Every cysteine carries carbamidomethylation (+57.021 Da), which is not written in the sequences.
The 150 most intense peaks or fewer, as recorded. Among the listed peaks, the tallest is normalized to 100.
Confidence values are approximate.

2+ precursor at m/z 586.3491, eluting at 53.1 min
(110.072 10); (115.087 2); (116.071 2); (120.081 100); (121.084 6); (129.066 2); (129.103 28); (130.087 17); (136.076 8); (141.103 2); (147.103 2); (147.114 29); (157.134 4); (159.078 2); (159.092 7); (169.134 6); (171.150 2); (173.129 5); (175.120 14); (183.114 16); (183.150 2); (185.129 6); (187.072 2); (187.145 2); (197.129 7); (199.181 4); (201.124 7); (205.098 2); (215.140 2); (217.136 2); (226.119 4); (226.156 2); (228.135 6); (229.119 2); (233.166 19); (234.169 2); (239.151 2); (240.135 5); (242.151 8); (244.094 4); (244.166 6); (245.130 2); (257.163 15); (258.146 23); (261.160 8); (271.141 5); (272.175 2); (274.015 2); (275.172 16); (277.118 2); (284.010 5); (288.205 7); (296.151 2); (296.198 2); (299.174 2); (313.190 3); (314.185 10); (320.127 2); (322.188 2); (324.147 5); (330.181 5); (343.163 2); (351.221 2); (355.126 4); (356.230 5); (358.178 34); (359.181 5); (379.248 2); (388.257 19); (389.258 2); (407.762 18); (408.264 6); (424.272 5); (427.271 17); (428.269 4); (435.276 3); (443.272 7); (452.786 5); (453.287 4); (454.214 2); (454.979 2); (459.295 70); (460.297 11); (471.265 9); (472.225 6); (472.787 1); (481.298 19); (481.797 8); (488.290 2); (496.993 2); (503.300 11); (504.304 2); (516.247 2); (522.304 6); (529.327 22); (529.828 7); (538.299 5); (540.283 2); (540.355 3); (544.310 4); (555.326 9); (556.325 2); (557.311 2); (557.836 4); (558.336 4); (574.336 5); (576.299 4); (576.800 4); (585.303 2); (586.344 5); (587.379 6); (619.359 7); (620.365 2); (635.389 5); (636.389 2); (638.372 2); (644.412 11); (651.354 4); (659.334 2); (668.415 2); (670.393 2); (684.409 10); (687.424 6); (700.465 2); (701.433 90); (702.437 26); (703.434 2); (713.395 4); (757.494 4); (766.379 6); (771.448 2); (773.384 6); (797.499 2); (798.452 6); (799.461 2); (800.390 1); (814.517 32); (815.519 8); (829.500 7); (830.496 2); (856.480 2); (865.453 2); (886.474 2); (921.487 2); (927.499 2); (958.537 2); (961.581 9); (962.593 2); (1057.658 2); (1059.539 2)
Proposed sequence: IPFIGQQLQK, probability 85% or other, probability 15%
Modified residues: none | Formula: C55H90N14O14 | Precursor mass error: +6.4 ppm | Matched intensity: 23% | Backbone bonds with an ion: 3 of 9 | Measured neutral mass: 1170.684 Da
Annotated peaks: imm F = 120.081 | imm F iso1 = 121.084 | y1-H2O = 129.103 | y1-NH3 = 130.087 | y1 = 147.114 | a2 = 183.150 | y2-H2O = 257.163 | y2-NH3 = 258.146 | y2 = 275.172 | internal-IGQ = 299.174 | y3 = 388.257 | y3 iso1 = 389.258 | precursor^2 = 586.344 | b6-H2O = 638.372

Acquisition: Source organism: Homo sapiens. Fragmentation was done with HCD.